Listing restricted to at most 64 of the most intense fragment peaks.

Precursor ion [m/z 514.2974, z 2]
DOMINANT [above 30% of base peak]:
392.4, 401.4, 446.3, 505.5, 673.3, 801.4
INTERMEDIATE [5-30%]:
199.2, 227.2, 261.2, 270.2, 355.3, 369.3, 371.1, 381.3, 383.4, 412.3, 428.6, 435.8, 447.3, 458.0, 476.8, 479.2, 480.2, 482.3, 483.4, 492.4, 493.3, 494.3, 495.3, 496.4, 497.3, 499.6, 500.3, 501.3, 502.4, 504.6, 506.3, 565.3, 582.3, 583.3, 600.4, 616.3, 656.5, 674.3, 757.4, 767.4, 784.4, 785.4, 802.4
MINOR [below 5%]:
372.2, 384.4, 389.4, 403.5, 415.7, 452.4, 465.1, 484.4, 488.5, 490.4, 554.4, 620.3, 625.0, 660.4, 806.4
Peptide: LLQGVAGQNK
Est. probability: 99%
Runners-up: none
Chemical formula: C44H78N14O14 | Theoretical neutral mass: 1026.5822 Da | Share of listed intensity explained: 66% | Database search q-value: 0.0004
Peak assignments: 261.2 = y2, 389.4 = y3, 446.3 = y4, 616.3 = y6, 673.3 = y7, 801.4 = y8, 401.4 = y8++, 458.0 = y9++, 227.2 = b2, 355.3 = b3, 412.3 = b4, 582.3 = b6, 767.4 = b8, 500.3 = y5-NH3, 784.4 = y8-NH3, 493.3 = b5-H2O, 494.3 = b5-NH3, 565.3 = b6-NH3, 199.2 = a2, 554.4 = a6, 505.5 = p-H2O++, 447.3 = y4 isotope, 501.3 = y5-NH3 isotope, 583.3 = b6 isotope, 674.3 = y7 isotope, 785.4 = y8-NH3 isotope, 802.4 = y8 isotope

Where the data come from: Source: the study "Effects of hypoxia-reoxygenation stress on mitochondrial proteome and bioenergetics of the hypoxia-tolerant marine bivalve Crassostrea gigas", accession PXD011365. The sample derives from Magallana gigas. Sample details: material: gill mitochondria; extract: phosphoprotein-enriched mitochondrial proteins. Proteins were cut into peptides with trypsin. Expect fragment mass errors of up to 0.5 m/z.